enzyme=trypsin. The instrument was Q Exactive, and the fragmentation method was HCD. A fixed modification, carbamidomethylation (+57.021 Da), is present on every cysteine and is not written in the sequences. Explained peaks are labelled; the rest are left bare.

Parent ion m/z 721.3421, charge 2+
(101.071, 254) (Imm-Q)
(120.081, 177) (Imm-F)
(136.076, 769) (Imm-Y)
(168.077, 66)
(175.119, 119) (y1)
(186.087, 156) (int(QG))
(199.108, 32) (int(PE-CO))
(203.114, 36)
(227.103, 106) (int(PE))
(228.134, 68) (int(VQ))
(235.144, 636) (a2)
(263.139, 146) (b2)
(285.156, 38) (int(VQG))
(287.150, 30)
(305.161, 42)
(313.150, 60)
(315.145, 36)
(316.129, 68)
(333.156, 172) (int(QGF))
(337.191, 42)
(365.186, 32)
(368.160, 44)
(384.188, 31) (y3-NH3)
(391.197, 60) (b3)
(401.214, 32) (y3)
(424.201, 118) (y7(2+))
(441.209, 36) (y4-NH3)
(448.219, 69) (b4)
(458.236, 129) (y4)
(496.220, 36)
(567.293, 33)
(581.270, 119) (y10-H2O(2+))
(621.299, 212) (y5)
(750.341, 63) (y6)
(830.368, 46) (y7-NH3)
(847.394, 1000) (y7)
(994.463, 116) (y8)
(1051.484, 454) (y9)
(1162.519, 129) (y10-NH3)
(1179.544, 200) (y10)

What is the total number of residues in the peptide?
It contains 12 residues.

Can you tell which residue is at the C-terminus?
It is arginine (R).

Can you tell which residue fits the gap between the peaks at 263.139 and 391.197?
A residue mass of 128.059, that of glutamine (Q), matches the observed gap of 128.058.

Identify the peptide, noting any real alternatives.
YVQGFPEYGPER
ID confidence: 99%